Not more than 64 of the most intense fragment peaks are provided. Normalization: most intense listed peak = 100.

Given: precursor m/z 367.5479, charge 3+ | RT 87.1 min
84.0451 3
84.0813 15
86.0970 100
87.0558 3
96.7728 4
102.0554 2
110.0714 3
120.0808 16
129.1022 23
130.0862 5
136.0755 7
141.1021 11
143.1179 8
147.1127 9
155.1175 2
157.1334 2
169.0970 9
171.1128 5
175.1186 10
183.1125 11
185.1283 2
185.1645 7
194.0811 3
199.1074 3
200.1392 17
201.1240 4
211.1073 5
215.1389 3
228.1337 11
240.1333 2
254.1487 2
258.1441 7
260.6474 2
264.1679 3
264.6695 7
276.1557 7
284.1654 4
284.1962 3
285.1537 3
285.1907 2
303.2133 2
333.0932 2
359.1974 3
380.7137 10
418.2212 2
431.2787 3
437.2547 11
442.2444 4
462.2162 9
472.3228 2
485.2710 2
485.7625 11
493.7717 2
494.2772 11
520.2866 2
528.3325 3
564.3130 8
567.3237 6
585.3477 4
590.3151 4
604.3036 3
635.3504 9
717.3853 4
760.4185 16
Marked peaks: y1 at 147.1127 | y2 at 276.1557 | y4 at 462.2162 | y5 at 590.3151 | y7 at 760.4185 | y7^2 at 380.7137 | y8^2 at 437.2547 | y9^2 at 494.2772 | b2 at 228.1337 | y1-H2O at 129.1022 | y1-NH3 at 130.0862 | y2-H2O at 258.1441 | y9-H2O^2 at 485.2710 | y9-NH3^2 at 485.7625 | b2-NH3 at 211.1073 | a2 at 200.1392 | LG-CO internal at 143.1179 | LG internal at 171.1128 | LGL internal at 284.1962 | NLG internal at 285.1537 | E-H2O immonium at 84.0451 | K-NH3 immonium at 84.0813 | L/I immonium at 86.0970 | N immonium at 87.0558 | E immonium at 102.0554
Putative peptide: LNLGLKGEEK
Posterior probability: 99%
Runners-up: none
Chemical formula: C48H85N13O16
Matched intensity: 63%
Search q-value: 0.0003
Precursor neutral mass: 1099.622 Da
Peptide ends: one end was not made by the enzyme
Order not fixed by the main ion series: G4-L5, G7-E8

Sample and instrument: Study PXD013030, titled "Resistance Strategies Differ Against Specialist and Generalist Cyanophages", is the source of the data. Conditions of this sample: organism: Synechococcus; treatment: cyanophage infection. Protease: trypsin. Fragmentation: HCD; instrument: Q Exactive.